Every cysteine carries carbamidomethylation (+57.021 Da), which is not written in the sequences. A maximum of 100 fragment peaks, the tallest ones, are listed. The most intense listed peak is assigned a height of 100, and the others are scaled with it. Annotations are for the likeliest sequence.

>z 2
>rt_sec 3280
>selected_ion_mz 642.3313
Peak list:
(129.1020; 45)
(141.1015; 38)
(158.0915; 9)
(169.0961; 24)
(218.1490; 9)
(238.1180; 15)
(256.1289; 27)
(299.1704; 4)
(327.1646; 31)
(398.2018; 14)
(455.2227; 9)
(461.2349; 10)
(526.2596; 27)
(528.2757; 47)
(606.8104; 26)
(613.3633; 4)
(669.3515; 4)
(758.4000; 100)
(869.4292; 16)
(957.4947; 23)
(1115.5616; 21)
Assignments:
m/z 218.15: y2 +KA
m/z 461.23: y4 +NE
m/z 758.40: y7 +PSI
m/z 957.49: y9 +AQ
m/z 1115.56: y11 +SA
m/z 606.81: y12(2+) +P
m/z 169.10: b2 +AP
m/z 256.13: b3 +S
m/z 327.16: b4 +A
m/z 398.20: b5 +A
m/z 526.26: b6 +Q
m/z 869.43: y8-17
m/z 238.12: b3-18
m/z 141.10: a2
m/z 299.17: a4
m/z 455.22: int(PSAAQ)
m/z 669.35: int(PSINEK)
First choice: APSAAQPSINEKA [firm, 99%]
Modifications: none
Chemical formula: C54H90N16O20
Calculated mass: 1282.6517 Da
Precursor mass error: -2.9 ppm
Bond coverage: 8 of 12
Protein: Protein GrpE (grpE, Q88DU1)
Position in protein: 173-185
Observed mass: 1282.648 Da

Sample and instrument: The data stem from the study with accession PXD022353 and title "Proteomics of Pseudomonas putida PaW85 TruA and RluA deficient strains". Sample origin: Pseudomonas putida KT2440. Recorded for this sample: strain: PaW85 (KT2440 isogenic); material: whole cells; genotype: rluA deletion; medium: M9 glucose + casamino acids; time: mid-log phase. The protease used was trypsin. The spectra were recorded on LTQ Orbitrap XL.